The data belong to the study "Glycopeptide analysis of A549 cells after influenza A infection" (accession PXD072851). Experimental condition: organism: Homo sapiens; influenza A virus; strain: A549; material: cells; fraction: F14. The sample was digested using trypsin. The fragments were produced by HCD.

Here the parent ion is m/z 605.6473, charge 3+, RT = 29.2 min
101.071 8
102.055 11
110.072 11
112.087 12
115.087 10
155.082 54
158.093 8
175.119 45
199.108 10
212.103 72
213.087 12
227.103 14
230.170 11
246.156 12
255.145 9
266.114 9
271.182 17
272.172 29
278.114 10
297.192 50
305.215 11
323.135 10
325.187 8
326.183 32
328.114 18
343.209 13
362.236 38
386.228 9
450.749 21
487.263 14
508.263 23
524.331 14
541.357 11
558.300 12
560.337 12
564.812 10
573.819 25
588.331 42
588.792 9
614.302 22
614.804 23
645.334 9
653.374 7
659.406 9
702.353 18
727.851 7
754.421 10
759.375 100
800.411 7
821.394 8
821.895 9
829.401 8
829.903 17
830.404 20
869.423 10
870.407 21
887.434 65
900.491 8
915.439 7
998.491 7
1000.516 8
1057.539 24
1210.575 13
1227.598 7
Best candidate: [TMTpro]-GPEPDDETELRPR [0.99]
Modifications: a TMTpro tag on the N-terminus; Monoisotopic mass: 1813.9131 Da; Precursor error: +3.8 ppm; Bonds covered: 8 of 12; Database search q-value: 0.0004; Protein match: Eukaryotic translation initiation factor 2-alpha kinase 3 (EIF2AK3, Q9NZJ5); Protein positions: 89-101; Neutral mass: 1813.920 Da
Fragment ions:
- imm(E), 102.055
- imm(R-NH3), 112.087
- y1-NH3, 158.093
- y1, 175.119
- y2-NH3, 255.145
- y4++, 271.182
- y2, 272.172
- intact tag, 305.215
- PDD internal, 328.114
- b1, 362.236
- y6++, 386.228
- y7++, 450.749
- y8++, 508.263
- y4-NH3, 524.331
- y4, 541.357
- a3, 560.337
- b3, 588.331
- y10++, 614.302
- y10++ iso1, 614.804
- y5-NH3, 653.374
- y6-NH3, 754.421
- b5, 800.411
- y7, 900.491
- b6, 915.439
- y8-NH3, 998.491
- y10-NH3, 1210.575
- y10, 1227.598